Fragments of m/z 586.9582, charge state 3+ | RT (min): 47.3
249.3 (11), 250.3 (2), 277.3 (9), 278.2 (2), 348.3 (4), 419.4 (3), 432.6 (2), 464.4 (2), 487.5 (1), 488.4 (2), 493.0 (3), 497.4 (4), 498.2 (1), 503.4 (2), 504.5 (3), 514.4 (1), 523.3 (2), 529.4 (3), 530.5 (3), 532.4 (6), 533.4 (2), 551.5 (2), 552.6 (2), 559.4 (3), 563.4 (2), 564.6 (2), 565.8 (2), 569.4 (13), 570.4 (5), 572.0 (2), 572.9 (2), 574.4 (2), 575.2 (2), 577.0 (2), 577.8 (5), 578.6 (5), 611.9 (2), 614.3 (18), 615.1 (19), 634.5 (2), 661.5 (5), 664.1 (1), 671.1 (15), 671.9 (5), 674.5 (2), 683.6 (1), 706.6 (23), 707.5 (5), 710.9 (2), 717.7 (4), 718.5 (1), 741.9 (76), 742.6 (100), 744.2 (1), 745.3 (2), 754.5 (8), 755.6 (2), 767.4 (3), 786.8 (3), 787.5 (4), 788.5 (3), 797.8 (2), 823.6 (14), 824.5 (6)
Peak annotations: 249.3 (a_2), 277.3 (b_2), 348.3 (b_3), 419.4 (b_4), 493.0 (y_8^2), 532.4 (b_5), 533.4 (b_5 iso1), 569.4 (b_10-H2O^2), 578.6 (b_10^2), 614.3 (y_10^2), 671.1 (y_11^2), 706.6 (y_12^2), 741.9 (y_13^2), 823.6 (y_14^2)
Possible peptides:
- LYAALGWGHWEAQEK (99%)
Chemical formula: C83H115N21O22 | Matched intensity: 46% | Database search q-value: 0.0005 | Source protein: tripeptidyl-peptidase II (CHLRE_16g675350v5, A0A2K3CVF8) | Taxon: Chlamydomonas reinhardtii | Order not shown by the fragments: G6-W7, G8-W10, E11-K15

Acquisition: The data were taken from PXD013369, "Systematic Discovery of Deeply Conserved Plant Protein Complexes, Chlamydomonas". Material from Chlamydomonas reinhardtii was analysed. The proteins had been digested by trypsin. Peptides were fragmented with CID. MS2 resolution: low (0.5 m/z tolerance).